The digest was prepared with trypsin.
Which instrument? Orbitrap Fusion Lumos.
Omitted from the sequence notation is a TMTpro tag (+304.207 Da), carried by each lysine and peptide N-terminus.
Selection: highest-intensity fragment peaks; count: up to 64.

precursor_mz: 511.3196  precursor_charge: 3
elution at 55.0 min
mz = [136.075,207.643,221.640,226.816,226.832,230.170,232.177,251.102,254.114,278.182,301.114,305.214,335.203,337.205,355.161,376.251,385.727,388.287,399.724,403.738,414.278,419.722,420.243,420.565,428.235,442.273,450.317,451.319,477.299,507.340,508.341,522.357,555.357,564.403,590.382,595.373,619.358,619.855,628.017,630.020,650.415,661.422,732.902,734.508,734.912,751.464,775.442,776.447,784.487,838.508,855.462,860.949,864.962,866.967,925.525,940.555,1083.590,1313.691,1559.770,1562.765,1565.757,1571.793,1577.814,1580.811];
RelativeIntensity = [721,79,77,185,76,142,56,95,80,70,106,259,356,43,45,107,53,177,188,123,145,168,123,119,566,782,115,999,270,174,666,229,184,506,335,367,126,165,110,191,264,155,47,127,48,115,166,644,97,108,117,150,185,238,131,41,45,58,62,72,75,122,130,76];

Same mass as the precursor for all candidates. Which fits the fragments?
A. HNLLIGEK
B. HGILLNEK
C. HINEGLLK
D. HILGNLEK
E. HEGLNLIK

Choice C, HINEGLLK. Tally of matched b and y ions: 4 for A, 3 for B, 11 for C, 5 for D and 6 for E.

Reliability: secure
Peak assignments:
ion	m/z
b1++	221.640
b2++	278.182
internal NEG	301.114
cleaved tag	305.214
b3++	335.203
b4++	399.724
a1	414.278
b5-NH3++	419.722
b5++	428.235
b1	442.273
y1	451.319
b2	555.357
y2	564.403
y4	734.508
b5	855.462
Further peaks fit a co-eluting peptide: ATLADYSGK, 3+, precursor 511.96. Ions: b2 477.299, y2 508.341, b3 590.382, y3 595.373, b4 661.422, b5 776.447